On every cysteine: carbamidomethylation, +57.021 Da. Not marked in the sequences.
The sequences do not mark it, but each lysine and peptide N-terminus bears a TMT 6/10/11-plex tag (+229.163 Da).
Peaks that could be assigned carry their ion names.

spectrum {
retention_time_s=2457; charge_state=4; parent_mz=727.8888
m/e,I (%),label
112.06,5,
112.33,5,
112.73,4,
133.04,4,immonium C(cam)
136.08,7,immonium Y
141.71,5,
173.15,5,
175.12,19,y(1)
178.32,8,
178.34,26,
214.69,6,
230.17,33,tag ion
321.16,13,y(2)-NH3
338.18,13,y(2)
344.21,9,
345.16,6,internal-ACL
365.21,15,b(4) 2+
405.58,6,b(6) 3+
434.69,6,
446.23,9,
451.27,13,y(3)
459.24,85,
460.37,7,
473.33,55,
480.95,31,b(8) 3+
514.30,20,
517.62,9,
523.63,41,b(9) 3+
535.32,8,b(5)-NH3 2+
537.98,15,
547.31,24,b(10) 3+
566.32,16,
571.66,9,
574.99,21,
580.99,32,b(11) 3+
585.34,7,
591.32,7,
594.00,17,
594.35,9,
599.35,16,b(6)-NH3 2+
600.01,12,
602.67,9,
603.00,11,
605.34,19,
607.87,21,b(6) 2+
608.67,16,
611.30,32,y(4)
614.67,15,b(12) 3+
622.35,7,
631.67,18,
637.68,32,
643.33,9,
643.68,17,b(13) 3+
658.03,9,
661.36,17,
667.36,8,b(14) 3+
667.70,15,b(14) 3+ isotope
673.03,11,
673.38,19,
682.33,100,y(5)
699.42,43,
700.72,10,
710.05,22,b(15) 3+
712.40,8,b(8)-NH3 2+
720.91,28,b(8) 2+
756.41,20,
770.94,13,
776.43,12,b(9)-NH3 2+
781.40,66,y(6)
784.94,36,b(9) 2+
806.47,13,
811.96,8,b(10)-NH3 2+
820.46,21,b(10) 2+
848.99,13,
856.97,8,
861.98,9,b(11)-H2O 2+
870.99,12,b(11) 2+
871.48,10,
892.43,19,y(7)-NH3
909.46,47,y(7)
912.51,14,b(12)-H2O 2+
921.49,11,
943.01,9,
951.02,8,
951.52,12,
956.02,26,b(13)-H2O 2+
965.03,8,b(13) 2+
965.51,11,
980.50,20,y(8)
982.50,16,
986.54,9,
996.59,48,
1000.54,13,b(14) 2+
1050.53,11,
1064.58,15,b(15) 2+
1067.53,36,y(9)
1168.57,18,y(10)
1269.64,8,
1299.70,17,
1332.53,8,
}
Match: VREDKQPEQATTSAQVACLYR (0.99)
Monoisotopic mass: 2907.5278 Da
Mass error: -0.6 ppm
Bond coverage: 15 of 20
Protein match: DNA ligase 1 (LIG1, P18858)
Position in protein: 878-898
Organism: Homo sapiens
Observed mass: 2907.526 Da
Order not fixed by the main ion series: V1-D4, K5-Q6, P7-E8
Further peaks fit a co-eluting peptide: NDPSLPEPK (2+), giving 459.24 (b(2)); 473.33 (y(2)); 699.42 (y(4)); 756.41 (b(5)); 982.50 (b(7)); 996.59 (y(7))

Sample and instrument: Origin (species): Homo sapiens. Sample conditions: material: cultured cells. The peptides result from digestion with trypsin. Acquisition details: instrument Orbitrap Fusion Lumos, fragmentation HCD.